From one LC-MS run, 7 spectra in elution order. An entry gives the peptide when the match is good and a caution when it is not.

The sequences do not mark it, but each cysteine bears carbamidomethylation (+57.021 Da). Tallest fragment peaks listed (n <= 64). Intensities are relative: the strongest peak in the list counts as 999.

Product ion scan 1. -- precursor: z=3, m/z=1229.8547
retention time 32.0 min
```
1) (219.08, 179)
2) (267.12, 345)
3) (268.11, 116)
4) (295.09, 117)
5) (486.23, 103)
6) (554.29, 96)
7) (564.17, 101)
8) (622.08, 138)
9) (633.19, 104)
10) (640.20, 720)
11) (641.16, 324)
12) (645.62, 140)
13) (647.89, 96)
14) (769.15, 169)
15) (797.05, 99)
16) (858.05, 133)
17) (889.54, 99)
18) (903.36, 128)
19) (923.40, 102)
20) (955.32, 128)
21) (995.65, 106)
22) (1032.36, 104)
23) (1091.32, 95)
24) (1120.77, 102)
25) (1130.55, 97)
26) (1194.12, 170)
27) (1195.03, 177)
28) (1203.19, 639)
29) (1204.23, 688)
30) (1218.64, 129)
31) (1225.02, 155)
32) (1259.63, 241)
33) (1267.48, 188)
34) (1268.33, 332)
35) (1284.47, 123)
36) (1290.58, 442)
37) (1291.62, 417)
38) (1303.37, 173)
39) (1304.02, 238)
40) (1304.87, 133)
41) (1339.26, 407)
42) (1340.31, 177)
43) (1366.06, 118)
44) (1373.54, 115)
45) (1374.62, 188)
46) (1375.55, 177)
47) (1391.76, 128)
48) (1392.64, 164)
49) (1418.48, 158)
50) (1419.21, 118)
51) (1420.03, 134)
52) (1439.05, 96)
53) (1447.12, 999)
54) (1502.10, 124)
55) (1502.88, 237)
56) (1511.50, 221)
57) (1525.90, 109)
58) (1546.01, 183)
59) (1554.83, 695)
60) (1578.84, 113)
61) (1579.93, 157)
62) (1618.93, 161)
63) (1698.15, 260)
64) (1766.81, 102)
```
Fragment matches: y4 = 486.23 | y6 +PG = 640.20 | y7 +E = 769.15 | y9 +SV = 955.32 | y12 +PHT = 1290.58 | y13 +T = 1391.76 | y15^2+ +HW = 858.05 | y18^2+ +DSF = 1032.36 | y21^2+ +PED = 1203.19 | y22^2+ +E = 1267.48 | y23^2+ +A = 1303.37 | b2 +YM = 295.09 | y21-H2O^2+ = 1194.12 | b5-H2O = 564.17 | b9-H2O = 923.40 | a2 = 267.12 | a5 = 554.29 | y6 isotope = 641.16 | y12 isotope = 1291.62
Best hit: YMGTESQGSAAAEPEDDSFHWTPHTSVEPGHSDK
ID confidence: fairly confident
Competing matches: n/a
Monoisotopic mass: 3686.5492 Da
Share of listed intensity explained: 34%
Bond coverage: 12 of 33
Protein: Transport and Golgi organization protein 1 homolog (MIA3, Q5JRA6)

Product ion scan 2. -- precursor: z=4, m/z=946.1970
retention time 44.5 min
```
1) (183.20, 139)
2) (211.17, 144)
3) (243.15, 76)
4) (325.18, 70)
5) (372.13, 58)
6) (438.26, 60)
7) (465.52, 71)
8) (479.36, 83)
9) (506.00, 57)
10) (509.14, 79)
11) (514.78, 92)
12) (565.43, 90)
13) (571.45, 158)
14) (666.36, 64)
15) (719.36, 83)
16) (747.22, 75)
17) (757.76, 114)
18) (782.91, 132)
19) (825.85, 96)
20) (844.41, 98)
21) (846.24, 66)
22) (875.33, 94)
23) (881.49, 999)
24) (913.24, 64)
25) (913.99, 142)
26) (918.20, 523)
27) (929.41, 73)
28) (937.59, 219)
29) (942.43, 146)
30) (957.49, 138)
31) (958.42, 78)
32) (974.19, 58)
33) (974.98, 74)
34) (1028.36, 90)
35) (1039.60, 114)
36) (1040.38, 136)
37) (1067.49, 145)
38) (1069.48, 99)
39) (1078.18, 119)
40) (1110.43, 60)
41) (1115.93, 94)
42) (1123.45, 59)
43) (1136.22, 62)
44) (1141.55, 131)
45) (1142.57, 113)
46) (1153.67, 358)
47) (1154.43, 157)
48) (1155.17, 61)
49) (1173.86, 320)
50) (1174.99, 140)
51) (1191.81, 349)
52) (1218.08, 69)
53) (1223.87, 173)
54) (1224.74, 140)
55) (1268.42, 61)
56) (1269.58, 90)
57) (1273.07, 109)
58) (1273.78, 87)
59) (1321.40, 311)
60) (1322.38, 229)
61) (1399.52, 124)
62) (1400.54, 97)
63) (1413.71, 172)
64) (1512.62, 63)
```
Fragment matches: y2 +HS = 243.15 | y3 +E = 372.13 | y4 +H = 509.14 | y6 +TH = 747.22 | y10 = 1268.42 | y11 +M = 1399.52 | y12 +I = 1512.62 | y18^2+ = 1067.49 | y20^2+ +PD = 1173.86 | y20^3+ = 782.91 | y23^2+ +PPT = 1321.40 | y23^3+ = 881.49 | y28^3+ = 1039.60 | y29^3+ +D = 1078.18 | y31^3+ +NL = 1153.67 | b2 +IP = 211.17 | b4 +LN = 438.26 | b6 +LD = 666.36 | b9 +GPH = 957.49 | b9^2+ = 479.36 | b11 +PS = 1141.55 | b11^2+ = 571.45 | b14^2+ +PPT = 719.36 | b18^2+ = 918.20 | b22^3+ = 757.76 | b19-H2O^2+ = 937.59 | a2 = 183.20 | y19-H2O^2+ or y30^3+ = 1115.93 | y33^3+ or y21^2+ = 1223.87 | b9 isotope = 958.42 | b11 isotope = 1142.57 | y11 isotope = 1400.54
Best hit: IPLNLDGPHPSPPTPDSVGQLHIMDYNETHHEHS
ID confidence: confident
Competing matches: n/a
Monoisotopic mass: 3780.7591 Da
Share of listed intensity explained: 62%
Bond coverage: 17 of 33
Protein: Hamartin (TSC1, Q92574)

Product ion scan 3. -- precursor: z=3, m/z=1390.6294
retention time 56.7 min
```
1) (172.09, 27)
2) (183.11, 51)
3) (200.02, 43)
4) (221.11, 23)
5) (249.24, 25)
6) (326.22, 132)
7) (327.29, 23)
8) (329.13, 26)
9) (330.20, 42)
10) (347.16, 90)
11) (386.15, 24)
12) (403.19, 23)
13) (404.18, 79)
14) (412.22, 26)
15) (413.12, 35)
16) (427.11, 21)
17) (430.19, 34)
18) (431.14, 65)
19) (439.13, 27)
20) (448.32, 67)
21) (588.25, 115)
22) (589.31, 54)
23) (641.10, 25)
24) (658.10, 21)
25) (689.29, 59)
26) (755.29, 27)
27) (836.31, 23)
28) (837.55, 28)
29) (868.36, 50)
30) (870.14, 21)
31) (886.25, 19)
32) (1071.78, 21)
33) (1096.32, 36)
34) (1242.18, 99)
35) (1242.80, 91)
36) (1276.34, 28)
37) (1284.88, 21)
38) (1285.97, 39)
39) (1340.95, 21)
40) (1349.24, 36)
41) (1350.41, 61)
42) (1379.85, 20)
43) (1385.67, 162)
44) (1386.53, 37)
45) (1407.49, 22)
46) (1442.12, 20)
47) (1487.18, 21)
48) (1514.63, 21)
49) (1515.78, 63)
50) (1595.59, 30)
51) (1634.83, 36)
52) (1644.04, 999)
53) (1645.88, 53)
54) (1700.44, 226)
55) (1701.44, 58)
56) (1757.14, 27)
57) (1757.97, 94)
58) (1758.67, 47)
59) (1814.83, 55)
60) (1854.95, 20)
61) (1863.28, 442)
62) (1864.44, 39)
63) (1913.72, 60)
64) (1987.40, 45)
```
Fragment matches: y3 +PCK = 404.18 | y5 +PS = 588.25 | y6 +T = 689.29 | y7 +F = 836.31 | y12 = 1379.85 | y24^2+ = 1349.24 | y26^2+ +AD = 1442.12 | y28^2+ +GS = 1514.63 | b2 +QA = 200.02 | b3 +F = 347.16 | b4 +T = 448.32 | y3-H2O = 386.15 | b2-NH3 = 183.11 | b3-H2O = 329.13 | b4-H2O = 430.19 | b4-NH3 = 431.14 | b7-H2O = 755.29 | b8-H2O = 868.36 | a2 = 172.09 | y5 isotope = 589.31
Best hit: QAFTPIDLPCGSADESPAGDRECQTSLETSIFTPSPCK
ID confidence: fairly confident
Competing matches: n/a
Monoisotopic mass: 4168.8664 Da
Share of listed intensity explained: 21%
Bond coverage: 11 of 37
Protein: Hamartin (TSC1, Q92574)

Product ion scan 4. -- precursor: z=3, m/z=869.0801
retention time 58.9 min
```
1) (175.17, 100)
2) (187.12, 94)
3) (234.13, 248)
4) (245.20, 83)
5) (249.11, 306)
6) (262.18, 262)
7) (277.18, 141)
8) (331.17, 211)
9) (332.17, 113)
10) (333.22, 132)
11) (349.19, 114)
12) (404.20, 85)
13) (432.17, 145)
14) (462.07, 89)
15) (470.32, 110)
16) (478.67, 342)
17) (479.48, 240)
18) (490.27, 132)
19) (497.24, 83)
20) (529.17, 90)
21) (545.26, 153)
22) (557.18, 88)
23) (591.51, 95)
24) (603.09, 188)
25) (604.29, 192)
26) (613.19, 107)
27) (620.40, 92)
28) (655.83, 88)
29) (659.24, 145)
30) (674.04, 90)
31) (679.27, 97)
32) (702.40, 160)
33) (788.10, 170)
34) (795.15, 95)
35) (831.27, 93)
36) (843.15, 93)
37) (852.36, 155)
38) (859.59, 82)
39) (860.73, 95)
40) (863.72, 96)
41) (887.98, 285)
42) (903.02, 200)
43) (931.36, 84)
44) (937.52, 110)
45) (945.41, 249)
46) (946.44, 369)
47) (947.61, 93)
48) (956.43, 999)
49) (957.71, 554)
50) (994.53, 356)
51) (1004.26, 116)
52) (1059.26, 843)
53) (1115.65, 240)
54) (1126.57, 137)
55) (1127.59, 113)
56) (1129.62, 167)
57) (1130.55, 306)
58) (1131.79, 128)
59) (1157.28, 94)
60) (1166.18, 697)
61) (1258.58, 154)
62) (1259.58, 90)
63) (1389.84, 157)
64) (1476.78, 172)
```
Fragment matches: y7 = 788.10 | y9 +PA = 956.43 | y9^2+ = 478.67 | y11 +GL = 1126.57 | b4 = 432.17 | b8 = 903.02 | y5 or b5 = 545.26 | y6 or b6 = 659.24 | y11 isotope = 1127.59
Best hit: GM(ox)QVINPM(ox)GWDAFGLPAENAAVER
ID confidence: fairly confident
Competing matches: n/a
Monoisotopic mass: 2604.2101 Da
Share of listed intensity explained: 20%
Bond coverage: 5 of 23
Protein: Leucine--tRNA ligase, mitochondrial (LARS2, Q15031)

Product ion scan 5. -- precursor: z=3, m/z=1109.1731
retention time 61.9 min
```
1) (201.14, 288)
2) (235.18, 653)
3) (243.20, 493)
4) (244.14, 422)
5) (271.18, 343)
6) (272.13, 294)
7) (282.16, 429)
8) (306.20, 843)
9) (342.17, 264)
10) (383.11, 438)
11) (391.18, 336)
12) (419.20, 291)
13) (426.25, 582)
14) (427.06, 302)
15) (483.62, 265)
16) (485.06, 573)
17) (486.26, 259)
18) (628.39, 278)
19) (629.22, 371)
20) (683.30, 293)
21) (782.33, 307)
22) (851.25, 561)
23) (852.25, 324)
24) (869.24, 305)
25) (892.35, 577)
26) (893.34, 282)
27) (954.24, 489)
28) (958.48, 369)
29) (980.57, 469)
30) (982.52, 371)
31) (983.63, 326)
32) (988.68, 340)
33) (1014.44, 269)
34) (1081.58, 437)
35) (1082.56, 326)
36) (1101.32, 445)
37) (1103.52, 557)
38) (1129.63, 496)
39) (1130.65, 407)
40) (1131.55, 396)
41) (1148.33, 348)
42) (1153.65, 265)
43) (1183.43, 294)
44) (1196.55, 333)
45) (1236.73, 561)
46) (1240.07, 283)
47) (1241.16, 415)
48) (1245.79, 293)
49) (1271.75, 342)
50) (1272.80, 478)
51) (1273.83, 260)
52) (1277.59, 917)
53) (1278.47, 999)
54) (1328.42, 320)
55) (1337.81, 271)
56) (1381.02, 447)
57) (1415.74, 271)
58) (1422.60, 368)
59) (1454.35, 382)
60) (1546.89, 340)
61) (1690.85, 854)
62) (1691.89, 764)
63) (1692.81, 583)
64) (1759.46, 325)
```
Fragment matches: y10 = 1183.43 | y23^2+ = 1381.02 | y24^2+ +F = 1454.35 | b2 +YA = 235.18 | b3 +A = 306.20 | b4 +L = 419.20 | prec-H2O^3+ = 1103.52
Best hit: YAALFSQMSYEEMM(ox)TLTEQHLESQNVTK
ID confidence: tentative
Competing matches: YAALFSQMSYEEM(ox)MTLTEQHLESQNVTK, tentative
Protein: Protein Smaug homolog 2 (SAMD4B, Q5PRF9)

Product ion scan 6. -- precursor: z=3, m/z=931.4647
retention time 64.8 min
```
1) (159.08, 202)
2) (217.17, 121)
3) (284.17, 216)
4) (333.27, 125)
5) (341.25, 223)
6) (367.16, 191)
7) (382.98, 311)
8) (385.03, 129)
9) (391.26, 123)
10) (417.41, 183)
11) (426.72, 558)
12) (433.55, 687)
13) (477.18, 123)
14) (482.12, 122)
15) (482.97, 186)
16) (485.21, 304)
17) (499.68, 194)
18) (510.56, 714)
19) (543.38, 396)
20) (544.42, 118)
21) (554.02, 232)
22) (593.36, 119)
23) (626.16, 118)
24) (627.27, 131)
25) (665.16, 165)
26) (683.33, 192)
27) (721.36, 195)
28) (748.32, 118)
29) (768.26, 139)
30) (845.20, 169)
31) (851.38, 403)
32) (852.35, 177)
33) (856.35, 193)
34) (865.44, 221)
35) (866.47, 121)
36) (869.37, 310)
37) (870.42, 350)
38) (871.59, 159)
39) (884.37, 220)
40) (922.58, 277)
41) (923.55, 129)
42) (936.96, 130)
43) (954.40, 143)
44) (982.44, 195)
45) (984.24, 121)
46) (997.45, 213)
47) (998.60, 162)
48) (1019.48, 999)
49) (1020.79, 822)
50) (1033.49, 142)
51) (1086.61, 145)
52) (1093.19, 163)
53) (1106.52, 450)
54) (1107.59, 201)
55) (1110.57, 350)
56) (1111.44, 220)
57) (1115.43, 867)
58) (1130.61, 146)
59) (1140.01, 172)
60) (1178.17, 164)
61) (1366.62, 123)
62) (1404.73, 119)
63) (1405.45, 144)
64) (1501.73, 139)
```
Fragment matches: y5 = 543.38 | y7 +PQ = 768.26 | y8 +P = 865.44 | y9 +G = 922.58 | y10 +P = 1019.48 | y10^2+ = 510.56 | y11 +S = 1106.52 | y11^2+ = 554.02 | b4 = 367.16 | b6 +IL = 593.36 | b7 +Q = 721.36 | b8 +Y = 884.37 | b9 +L = 997.45 | b9^2+ = 499.68 | b10 +L = 1110.57 | a8 = 856.35 | immonium W = 159.08 | y5 isotope = 544.42 | y8 isotope = 866.47 | y9 isotope = 923.55 | b9 isotope = 998.60 | y11 isotope = 1107.59 | b10 isotope = 1111.44
Best hit: GHGDILQYLLTCEWSPGPPQPGTLR
ID confidence: confident
Competing matches: n/a
Monoisotopic mass: 2791.3752 Da
Share of listed intensity explained: 40%
Bond coverage: 12 of 24
Protein: Protein TANC1 (TANC1, Q9C0D5)

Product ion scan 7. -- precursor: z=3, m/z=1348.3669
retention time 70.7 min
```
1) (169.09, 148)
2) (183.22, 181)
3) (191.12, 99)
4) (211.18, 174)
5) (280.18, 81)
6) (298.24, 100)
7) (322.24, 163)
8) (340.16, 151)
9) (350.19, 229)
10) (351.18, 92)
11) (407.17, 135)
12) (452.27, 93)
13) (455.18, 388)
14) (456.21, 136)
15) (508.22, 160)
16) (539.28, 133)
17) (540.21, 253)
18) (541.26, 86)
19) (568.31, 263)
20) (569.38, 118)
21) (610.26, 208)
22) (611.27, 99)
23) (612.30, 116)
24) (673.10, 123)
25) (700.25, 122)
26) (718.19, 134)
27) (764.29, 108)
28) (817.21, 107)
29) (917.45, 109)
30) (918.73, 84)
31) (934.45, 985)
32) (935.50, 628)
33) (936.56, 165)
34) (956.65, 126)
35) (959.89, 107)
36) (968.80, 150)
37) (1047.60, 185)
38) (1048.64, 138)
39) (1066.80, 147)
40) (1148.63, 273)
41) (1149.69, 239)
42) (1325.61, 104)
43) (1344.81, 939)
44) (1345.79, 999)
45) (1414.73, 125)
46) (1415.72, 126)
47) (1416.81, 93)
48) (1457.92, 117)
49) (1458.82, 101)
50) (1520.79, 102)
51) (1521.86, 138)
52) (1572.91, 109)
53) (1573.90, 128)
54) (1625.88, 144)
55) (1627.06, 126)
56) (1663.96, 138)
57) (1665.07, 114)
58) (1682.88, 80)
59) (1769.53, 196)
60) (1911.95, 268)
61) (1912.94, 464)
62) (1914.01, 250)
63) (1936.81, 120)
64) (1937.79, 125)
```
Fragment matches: y4 = 452.27 | y5 +S = 539.28 | y6 +A = 610.26 | y9 +PNI = 934.45 | y10 +L = 1047.60 | y11 +T = 1148.63 | y13 +PV = 1344.81 | y13^2+ = 673.10 | y14 +L = 1457.92 | y15 +D = 1572.91 | y18^2+ +PLE = 956.65 | b2 +YW = 350.19 | b3 +G = 407.17 | b4 +T = 508.22 | b13 = 1520.79 | b17^2+ = 968.80 | b19^2+ +PV = 1066.80 | y9-NH3 = 917.45 | a2 = 322.24 | y6 isotope = 611.27 | y9 isotope = 935.50 | y10 isotope = 1048.64 | y11 isotope = 1149.69 | y14 isotope = 1458.82 | y15 isotope = 1573.90
Best hit: YWGTPIPIVHCPVCGPTPVPLEDLPVTLPNIASFTGK
ID confidence: fairly confident
Competing matches: n/a
Monoisotopic mass: 4042.0737 Da
Share of listed intensity explained: 46%
Bond coverage: 15 of 36
Protein: Leucine--tRNA ligase, mitochondrial (LARS2, Q15031)

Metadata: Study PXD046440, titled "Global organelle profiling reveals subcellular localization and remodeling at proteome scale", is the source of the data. Organisms in this study: Homo sapiens and Human coronavirus OC43. The study maps the subcellular location of human proteins by immuno-capture of organelles and subcellular structures from HEK293 cells carrying CRISPR-introduced endogenous tags, followed by mass spectrometry. It also profiles how protein localization changes after infection with coronavirus OC43. A centrifugation-based nuclear/organelle/cytosol fractionation complements the immunoprecipitations. Experimental condition: strain: HEK293; material: cells. The digesting enzyme was trypsin. Run on Orbitrap Fusion Lumos, fragmented with HCD. The fragment scans are low resolution (about ±0.5 m/z).